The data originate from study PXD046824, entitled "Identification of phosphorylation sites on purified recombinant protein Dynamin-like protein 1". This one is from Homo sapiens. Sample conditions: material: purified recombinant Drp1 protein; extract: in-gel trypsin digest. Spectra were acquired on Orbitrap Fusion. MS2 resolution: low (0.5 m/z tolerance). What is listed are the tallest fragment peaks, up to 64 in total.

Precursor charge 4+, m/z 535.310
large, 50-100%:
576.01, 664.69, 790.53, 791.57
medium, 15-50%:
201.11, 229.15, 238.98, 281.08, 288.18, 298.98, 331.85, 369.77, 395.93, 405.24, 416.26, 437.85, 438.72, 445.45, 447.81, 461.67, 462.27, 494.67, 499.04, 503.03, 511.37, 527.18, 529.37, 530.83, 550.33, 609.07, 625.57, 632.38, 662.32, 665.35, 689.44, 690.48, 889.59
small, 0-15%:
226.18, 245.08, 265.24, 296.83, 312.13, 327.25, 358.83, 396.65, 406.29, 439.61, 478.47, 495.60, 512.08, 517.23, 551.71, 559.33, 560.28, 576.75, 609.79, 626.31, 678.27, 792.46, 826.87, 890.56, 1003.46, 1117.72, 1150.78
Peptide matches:
1. FPKLHDAIVEVVTC[Carbamidomethyl]LLRK 99%
Formula: C98H164N26O25S; Calculated mass: 2137.2082 Da; Intensity explained: 59%; Bond coverage: 13 of 17; Taxon: Homo sapiens; Order taken from the database: F1-P2, K3-L4, L16-K18
Assignments: b2 245.08, y4++ 265.24, b5++ 312.13, b6++ 369.77, y6++ 395.93, b7++ 405.24, y3 416.26, y7++ 445.45, b9++ or y4-H2O 511.37, y4 529.37, precursor-H2O++++ 530.83, y14+++ 551.71, y9++ 559.33, b10++ 576.01, y10++ 609.07, b11++ 625.57, y16+++ 632.38, y17+++ or b17+++ 664.69, y11++ 665.35, y5 689.44, y6 790.53, y6 M+1 791.57, y14++ 826.87, y7 889.59, y7 M+1 890.56, y9 1117.72, b10 1150.78